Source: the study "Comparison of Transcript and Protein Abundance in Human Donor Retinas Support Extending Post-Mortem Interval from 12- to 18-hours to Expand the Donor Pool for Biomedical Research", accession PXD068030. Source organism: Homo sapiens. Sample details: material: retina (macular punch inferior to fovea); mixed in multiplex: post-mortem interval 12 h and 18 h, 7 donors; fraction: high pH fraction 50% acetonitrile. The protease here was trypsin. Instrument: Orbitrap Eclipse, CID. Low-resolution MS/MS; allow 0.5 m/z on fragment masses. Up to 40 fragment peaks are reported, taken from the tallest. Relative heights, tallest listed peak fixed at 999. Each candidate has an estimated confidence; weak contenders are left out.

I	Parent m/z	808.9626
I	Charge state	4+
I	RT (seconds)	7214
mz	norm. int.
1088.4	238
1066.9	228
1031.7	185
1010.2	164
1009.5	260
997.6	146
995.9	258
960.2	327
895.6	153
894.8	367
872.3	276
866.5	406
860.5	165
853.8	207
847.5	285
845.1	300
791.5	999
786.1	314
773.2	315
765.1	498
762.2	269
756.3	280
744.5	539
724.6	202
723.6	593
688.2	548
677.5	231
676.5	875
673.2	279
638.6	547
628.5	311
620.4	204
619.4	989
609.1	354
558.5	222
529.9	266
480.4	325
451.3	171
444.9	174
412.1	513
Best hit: [+304.2071]-AAEAVAAAVGTGATTAAVMAAAGIAAIGPAK[+304.2071]
Probability correct: 90%
Modifications: a TMTpro tag on the N-terminus and a TMTpro tag on K31; Formula: C129[13C]14H244N34[15N]4O43S; Calculated mass: 3231.8146 Da; Mass error: +2.1 ppm; Bonds covered: 10 of 30; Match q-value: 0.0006; Observed mass: 3231.821 Da; Order taken from the database: A1-V9, G10-T11, G12-A17, V18-M19, G23-A25, A26-I27, P29-A30
Peaks accounted for: y(1) (451.3), b(3)-18 or b(10)^2+ (558.5), y(3) (619.4), y(3) iso1 (620.4), y(4) (676.5), y(4) iso1 (677.5), y(13)^2+ or b(14)^2+ (723.6), b(15)-18^2+ (765.1), b(17)^2+ (845.1), y(6) (860.5), y(17)^2+ or b(18)^2+ (894.8), b(19)^2+ (960.2), b(20)^2+ (995.9), y(20)^2+ (1009.5), b(22)^2+ (1066.9), y(22)^2+ (1088.4)